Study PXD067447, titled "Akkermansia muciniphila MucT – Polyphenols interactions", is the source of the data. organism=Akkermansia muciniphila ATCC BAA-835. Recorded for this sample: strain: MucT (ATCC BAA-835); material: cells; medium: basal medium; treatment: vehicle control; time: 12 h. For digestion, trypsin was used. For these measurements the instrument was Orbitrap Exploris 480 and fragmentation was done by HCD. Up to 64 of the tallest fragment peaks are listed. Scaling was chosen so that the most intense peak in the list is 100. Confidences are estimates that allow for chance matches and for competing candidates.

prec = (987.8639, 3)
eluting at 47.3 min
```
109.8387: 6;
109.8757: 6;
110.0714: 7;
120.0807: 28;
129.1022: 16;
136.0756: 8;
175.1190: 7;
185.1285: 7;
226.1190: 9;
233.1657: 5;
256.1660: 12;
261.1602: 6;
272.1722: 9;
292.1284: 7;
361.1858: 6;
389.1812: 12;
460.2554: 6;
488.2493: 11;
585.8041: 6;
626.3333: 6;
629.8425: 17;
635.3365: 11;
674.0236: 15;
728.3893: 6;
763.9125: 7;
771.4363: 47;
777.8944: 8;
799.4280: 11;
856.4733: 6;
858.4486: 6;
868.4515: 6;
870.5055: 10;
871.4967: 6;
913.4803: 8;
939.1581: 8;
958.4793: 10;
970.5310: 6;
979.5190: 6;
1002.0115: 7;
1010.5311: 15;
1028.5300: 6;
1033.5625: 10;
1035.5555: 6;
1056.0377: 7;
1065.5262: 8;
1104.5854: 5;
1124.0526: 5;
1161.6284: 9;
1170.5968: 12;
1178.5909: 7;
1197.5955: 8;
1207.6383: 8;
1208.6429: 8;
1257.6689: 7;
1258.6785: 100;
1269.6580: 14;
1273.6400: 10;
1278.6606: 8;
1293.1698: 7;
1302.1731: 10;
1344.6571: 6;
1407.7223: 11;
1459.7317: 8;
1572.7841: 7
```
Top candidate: FLTQPFHVAEVFSSIPGAYVPVAETVR (90%)
Theoretical neutral mass: 2960.5436 Da; Precursor error: +8.9 ppm; Intensity explained: 51%; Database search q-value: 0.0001; Neutral mass: 2960.570 Da; Residues the ladder does not order: F1-L2, T3-E10, F12-I15, G17-A18, P21-V26
Peak assignments:
y1: 175.1190
y7: 771.4363
y8: 870.5055
y9: 1033.5625
y11: 1161.6284
y12: 1258.6785
y12²⁺: 629.8425
b2: 261.1602
b10: 1170.5968
b10²⁺: 585.8041
b11: 1269.6580
b11²⁺: 635.3365
b11-H2O²⁺: 626.3333
b14-H2O: 1572.7841
a2: 233.1657
int(QP): 226.1190
int(GAY): 292.1284
int(PGAY): 389.1812
int(PGAYV): 488.2493
immonium H: 110.0714
immonium F: 120.0807
immonium Y: 136.0756